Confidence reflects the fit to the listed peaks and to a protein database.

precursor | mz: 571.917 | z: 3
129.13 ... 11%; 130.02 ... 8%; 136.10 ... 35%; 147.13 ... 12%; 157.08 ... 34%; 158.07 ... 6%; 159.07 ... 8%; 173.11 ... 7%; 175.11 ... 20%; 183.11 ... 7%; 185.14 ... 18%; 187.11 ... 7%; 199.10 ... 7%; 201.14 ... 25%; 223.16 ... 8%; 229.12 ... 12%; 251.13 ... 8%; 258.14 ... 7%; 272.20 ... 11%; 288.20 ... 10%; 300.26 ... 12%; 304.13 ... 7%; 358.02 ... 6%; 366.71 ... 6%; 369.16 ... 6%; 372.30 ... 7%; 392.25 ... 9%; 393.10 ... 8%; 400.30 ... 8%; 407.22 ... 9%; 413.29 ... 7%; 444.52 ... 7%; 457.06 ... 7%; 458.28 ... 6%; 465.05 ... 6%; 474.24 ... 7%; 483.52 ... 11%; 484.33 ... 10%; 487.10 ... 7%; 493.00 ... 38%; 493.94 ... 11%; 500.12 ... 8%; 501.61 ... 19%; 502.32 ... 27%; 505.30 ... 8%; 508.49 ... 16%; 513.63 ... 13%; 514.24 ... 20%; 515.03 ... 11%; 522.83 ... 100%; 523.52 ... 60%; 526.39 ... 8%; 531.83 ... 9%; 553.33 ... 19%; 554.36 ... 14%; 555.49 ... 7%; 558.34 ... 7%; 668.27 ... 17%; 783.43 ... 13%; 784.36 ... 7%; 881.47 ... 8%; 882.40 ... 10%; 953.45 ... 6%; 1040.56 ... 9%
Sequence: unidentified
Observed mass: 1712.729 Da

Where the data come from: Sample from Mus musculus. The mass spectrometer was Orbitrap Fusion Lumos. Fragment masses are of low resolution, good to about 0.5 m/z.